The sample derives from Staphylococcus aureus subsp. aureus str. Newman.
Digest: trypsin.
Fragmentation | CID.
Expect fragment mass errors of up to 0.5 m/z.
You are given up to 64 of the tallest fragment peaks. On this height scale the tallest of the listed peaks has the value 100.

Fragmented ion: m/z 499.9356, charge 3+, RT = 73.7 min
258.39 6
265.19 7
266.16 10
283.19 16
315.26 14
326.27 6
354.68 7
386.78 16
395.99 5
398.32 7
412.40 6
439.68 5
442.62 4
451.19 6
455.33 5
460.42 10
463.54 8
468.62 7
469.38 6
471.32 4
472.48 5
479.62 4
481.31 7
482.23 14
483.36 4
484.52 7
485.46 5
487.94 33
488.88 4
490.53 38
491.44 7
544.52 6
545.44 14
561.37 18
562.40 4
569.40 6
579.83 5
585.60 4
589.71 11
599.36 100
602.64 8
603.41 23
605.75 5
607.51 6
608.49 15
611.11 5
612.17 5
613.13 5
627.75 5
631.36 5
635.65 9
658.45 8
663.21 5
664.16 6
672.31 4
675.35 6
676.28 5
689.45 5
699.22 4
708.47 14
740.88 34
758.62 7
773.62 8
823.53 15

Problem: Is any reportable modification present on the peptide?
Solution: Yes, it is modified: a heavy SILAC label on K3 and a heavy SILAC label on K12.

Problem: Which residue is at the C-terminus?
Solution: That is lysine (K).

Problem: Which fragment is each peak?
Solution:
y2 283.19
y3 398.32
y4 561.37
y5 708.47
y6 823.53
y6^2 412.40
b10^2 608.49
y2-NH3 266.16
b5-NH3 545.44
b6-NH3 658.45
b7-H2O^2 386.78
b10-H2O^2 599.36

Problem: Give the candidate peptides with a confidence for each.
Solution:
1. QSK[Label:13C(6)15N(2)]PILDFYDQK[Label:13C(6)15N(2)]: 99%

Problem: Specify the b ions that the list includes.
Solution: b10.

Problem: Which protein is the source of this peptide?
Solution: Adenylate kinase (adk, P65201), residues 178 to 189.

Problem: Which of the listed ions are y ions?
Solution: y2, y3, y4, y5 and y6.